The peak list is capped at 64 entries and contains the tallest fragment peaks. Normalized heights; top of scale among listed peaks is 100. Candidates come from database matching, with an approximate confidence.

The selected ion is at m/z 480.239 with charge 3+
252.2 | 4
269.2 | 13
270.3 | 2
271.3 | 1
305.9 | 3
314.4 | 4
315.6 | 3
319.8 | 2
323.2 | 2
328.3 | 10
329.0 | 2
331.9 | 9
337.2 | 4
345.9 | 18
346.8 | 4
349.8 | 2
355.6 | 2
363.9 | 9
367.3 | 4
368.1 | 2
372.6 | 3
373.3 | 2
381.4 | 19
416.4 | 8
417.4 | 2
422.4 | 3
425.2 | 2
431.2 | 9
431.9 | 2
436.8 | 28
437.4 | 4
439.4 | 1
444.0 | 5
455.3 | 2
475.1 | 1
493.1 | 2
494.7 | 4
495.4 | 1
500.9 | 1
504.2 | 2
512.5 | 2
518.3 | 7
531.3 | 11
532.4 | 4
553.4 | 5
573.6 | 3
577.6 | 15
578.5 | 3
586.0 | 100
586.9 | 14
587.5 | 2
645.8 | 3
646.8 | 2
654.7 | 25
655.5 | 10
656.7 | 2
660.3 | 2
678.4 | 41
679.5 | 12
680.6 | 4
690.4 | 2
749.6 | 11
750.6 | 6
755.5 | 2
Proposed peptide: MHGLNHAFDQLR
ID confidence: confident, 99%
Modifications: none | Elemental formula: C62H95N21O17S | Calculated mass: 1437.6936 Da | Intensity explained: 63% | Species: Mus musculus | Residues whose order the peaks leave open: G3-N5, Q10-R12
Marked peaks:
mz,ion
269.2,b(2)
345.9,b(6)++
381.4,b(7)++
416.4,y(3)
417.4,y(3) isotope
436.8,y(11)+++
512.5,b(9)++
531.3,y(4)
532.4,y(4) isotope
553.4,b(5)
586.0,y(10)++
654.7,y(11)++
678.4,y(5)
679.5,y(5) isotope
690.4,b(6)
749.6,y(6)
750.6,y(6) isotope

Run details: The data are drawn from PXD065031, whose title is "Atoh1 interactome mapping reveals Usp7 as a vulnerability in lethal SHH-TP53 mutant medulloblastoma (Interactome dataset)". Organism(s): Mus musculus. Recorded for this sample: material: SHH medulloblastoma tumor; health: SHH medulloblastoma; extract: Flag/HA tandem affinity purification, on-bead trypsin digest. The digest was prepared with trypsin. Instrument and fragmentation method: LTQ Orbitrap Velos, CID. Fragment masses are of low resolution, good to about 0.5 m/z.